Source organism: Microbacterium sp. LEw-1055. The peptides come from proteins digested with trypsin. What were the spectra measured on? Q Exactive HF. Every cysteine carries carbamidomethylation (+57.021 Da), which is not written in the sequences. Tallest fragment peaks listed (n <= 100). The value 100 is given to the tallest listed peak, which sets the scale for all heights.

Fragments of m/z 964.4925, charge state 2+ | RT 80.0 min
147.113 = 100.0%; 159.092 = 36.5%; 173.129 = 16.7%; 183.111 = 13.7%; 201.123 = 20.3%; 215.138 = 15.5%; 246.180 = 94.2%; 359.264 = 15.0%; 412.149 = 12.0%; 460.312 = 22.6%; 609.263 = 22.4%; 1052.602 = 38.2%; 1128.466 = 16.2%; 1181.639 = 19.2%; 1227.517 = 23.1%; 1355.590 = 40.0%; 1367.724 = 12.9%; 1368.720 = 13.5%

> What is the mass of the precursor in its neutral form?
That works out to 1926.970 Da: (m/z − 1.00728) × 2.

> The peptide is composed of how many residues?
Length: 17 residues.

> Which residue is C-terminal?
The residue is lysine (K).

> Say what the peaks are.
ion	m/z
y1	147.11
y2	246.18
b12	1355.59
y9	1052.60
immonium W	159.09
b11	1227.52
y4	460.31
b2	201.12
y10	1181.64
a2	173.13
b10	1128.47
internal IT	215.14
y3	359.26
b2-H2O	183.11
y11 13C	1368.72
y11	1367.72

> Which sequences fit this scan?
LSSDSAWEHDVQITLVK
Assignment confidence: 0.99

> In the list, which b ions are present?
b2, b10, b11 and b12.

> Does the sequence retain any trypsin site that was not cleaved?
Zero.